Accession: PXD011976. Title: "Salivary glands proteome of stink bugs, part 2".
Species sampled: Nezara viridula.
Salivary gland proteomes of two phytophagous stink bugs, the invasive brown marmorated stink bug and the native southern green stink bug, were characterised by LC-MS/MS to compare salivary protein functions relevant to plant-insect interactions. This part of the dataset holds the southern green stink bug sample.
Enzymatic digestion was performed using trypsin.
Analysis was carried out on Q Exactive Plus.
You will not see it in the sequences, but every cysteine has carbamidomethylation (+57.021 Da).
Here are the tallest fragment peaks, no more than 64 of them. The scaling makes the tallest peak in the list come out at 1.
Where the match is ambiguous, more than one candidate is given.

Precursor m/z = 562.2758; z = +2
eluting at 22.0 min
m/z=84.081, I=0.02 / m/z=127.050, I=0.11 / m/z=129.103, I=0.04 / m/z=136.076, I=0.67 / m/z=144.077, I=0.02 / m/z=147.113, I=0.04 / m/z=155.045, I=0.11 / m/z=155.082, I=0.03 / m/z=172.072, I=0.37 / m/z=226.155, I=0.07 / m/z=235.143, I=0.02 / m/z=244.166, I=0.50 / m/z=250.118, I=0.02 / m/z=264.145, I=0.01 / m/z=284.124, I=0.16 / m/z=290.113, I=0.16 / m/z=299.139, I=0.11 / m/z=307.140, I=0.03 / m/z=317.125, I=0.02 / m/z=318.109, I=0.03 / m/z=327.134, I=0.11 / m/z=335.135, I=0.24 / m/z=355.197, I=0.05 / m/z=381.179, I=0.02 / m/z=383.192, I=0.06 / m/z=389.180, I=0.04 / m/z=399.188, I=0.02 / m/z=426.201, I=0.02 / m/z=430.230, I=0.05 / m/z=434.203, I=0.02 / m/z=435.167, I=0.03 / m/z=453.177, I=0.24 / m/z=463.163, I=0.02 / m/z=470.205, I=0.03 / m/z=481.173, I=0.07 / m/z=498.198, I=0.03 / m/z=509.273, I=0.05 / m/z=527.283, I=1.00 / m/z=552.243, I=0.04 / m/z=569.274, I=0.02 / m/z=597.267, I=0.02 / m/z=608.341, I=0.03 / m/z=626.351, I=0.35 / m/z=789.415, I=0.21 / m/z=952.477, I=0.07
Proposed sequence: GNYYVPGEPK, probability 0.99
Mods: none; Chemical formula: C52H74N12O16; Calculated mass: 1122.5346 Da; Explained intensity: 87%; Bond coverage: 7 of 9; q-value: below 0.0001; Stretches of unproven order: G1-N2, G7-E8
Marked peaks: 84.081 is Imm-K-NH3, 129.103 is y1-H2O, 136.076 is Imm-Y, 144.077 is a2, 147.113 is y1, 155.045 is b2-NH3, 155.082 is PG internal, 172.072 is b2, 226.155 is y2-H2O, 244.166 is y2, 264.145 is y5++, 284.124 is PGE internal, 299.139 is YY-CO internal, 307.140 is a3, 317.125 is b3-H2O, 318.109 is b3-NH3, 327.134 is YY internal, 335.135 is b3, 355.197 is y3-H2O, 381.179 is PGEP internal, 383.192 is VPGE internal, 426.201 is YYV internal, 430.230 is y4, 470.205 is a4, 481.173 is b4-NH3, 498.198 is b4, 509.273 is y5-H2O, 527.283 is y5, 569.274 is a5, 597.267 is b5, 608.341 is y6-H2O, 626.351 is y6, 789.415 is y7, 952.477 is y8